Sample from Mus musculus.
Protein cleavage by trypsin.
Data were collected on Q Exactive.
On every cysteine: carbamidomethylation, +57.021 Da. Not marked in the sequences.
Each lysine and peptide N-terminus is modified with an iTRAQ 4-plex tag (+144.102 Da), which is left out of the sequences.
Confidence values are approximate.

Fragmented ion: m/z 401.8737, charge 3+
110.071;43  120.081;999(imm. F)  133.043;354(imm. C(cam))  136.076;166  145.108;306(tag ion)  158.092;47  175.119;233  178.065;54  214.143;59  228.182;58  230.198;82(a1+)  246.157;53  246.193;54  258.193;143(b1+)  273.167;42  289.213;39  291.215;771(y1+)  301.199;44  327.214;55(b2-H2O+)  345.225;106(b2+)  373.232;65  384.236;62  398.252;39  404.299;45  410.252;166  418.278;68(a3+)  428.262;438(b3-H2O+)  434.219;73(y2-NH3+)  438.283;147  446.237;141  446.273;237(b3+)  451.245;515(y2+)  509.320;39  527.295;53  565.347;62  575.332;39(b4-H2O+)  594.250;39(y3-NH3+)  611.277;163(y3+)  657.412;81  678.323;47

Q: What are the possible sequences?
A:
* ISTFCCK: 99%

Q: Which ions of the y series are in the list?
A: y1, y2 and y3.

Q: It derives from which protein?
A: Prostate and testis expressed 5 (Pate5, Q9D262), residues 93 to 99.

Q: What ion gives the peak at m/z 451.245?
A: m/z: 451.245 | Ion: y2+ | Description: the last 2 residues (CK), charge 1+

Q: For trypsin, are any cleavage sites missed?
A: No missed sites.